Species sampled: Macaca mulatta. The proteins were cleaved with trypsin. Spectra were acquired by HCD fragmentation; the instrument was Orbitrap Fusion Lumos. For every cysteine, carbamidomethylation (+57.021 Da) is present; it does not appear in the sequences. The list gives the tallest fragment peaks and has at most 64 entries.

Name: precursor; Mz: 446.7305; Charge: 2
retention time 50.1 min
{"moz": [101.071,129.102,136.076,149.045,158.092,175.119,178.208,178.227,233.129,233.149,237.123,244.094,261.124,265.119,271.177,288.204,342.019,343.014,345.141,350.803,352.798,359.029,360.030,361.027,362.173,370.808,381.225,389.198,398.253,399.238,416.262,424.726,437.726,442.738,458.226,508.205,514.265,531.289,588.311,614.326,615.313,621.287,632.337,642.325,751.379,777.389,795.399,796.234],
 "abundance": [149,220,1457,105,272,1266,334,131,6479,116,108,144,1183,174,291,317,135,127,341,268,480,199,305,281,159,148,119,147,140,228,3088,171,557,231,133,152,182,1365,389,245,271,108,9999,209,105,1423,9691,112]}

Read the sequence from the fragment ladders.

Given a precursor m/z of 446.7305 and a charge of 2+, the neutral mass equals 891.446 Da.

y ladder, read from the C-terminal end, beginning with water plus a proton (19.018):
y1 175.119: +156.101 = R
y2 288.204: +113.085 = L/I
y3 416.262: +128.058 = Q
y4 531.289: +115.027 = D
y5 632.337: +101.048 = T
y6 795.399: +163.062 = Y
From the last y ion up to MH+: 97.05 = P

Series: b; read from: N-terminus; start: a proton (1.007):
b2 261.124: +260.117 = tentatively L/I + M(+15.99), or P + Y, order unknown
b3 362.173: +101.049 = T

The peptide matched here is PYTDQLR; its mass is calculated as 891.445 Da. Caveat: nothing in these steps tells L from I.

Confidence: 99%
Fragment assignments: y1 +R = 175.119, y2 +L = 288.204, y3 +Q = 416.262, y4 +D = 531.289, y5 +T = 632.337, y6 +Y = 795.399, b2 +PY = 261.124, b3 +T = 362.173, y1-NH3 = 158.092, y2-NH3 = 271.177, y3-H2O = 398.253, y3-NH3 = 399.238, y4-NH3 = 514.265, y5-H2O = 614.326, y5-NH3 = 615.313, y6-H2O = 777.389, y6-H2O 2+ = 389.198, a2 = 233.129, prec-H2O 2+ = 437.726, internal YT-CO = 237.123, internal DQ = 244.094, internal YT = 265.119, internal TDQ = 345.141, internal TDQL = 458.226, internal YTDQ = 508.205, immonium Q = 101.071, immonium Y = 136.076